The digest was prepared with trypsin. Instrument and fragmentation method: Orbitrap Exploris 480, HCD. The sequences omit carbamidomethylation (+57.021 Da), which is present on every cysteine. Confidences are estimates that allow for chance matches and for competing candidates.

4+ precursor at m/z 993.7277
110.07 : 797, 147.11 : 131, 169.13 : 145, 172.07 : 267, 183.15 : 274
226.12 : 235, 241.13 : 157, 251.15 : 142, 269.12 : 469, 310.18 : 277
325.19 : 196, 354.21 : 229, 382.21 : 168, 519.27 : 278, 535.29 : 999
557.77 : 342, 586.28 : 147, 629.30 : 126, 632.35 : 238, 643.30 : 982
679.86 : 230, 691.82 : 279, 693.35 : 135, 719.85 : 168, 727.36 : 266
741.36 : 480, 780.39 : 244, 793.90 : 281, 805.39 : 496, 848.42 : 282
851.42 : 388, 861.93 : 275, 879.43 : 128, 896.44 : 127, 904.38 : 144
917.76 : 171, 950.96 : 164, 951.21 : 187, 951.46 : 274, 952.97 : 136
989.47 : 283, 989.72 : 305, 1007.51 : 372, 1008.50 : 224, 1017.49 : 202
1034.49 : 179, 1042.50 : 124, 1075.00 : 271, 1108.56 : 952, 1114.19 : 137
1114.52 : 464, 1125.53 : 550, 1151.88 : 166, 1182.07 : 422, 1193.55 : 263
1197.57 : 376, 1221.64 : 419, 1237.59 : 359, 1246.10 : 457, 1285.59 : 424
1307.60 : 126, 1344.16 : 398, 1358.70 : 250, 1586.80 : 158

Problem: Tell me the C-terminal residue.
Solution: It is lysine (K).

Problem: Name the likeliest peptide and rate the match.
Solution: GNPIHLTDEHGNPVQLTDEFGNPMHITGVASSAPQYK
Reliability: 99%
Competing matches: none close

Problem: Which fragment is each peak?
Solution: immonium H at 110.07; y1 at 147.11; b2 at 172.07; internal-PQ at 226.12; a3 at 241.13; internal-IH at 251.15; b3 at 269.12; y2 at 310.18; internal-NPI at 325.19; a4 at 354.21; b4 at 382.21; b5 at 519.27; y4 at 535.29; b10^2+ at 557.77; b11^2+ at 586.28; b6 at 632.35; b12^2+ at 643.30; y13^2+ at 679.86; b13^2+ at 691.82; y6 at 693.35; b14^2+ at 741.36; y7 at 780.39; y15^2+ at 793.90; b15^2+ at 805.39; b8 at 848.42; y8 at 851.42; b16^2+ at 861.93; y17^2+ at 879.43; y25^3+ at 896.44; b25^3+ at 917.76; y35^4+ at 950.96; y35^4+ isotope at 951.21; y35^4+ 2nd isotope at 951.46; y18^2+ at 952.97; parent-NH3^4+ at 989.47; parent-NH3^4+ isotope at 989.72; y10 at 1007.51; y19^2+ at 1017.49; b19^2+ at 1034.49; y20^2+ at 1075.00; y11 at 1108.56; y31^3+ at 1114.19; b10 at 1114.52; y21^2+ at 1125.53; y32^3+ at 1151.88; y22^2+ at 1182.07; b22^2+ at 1193.55; y33^3+ at 1197.57; y12 at 1221.64; y23-NH3^2+ at 1237.59; y23^2+ at 1246.10; b12 at 1285.59; b24^2+ at 1307.60; y25^2+ at 1344.16; y13 at 1358.70; y15 at 1586.80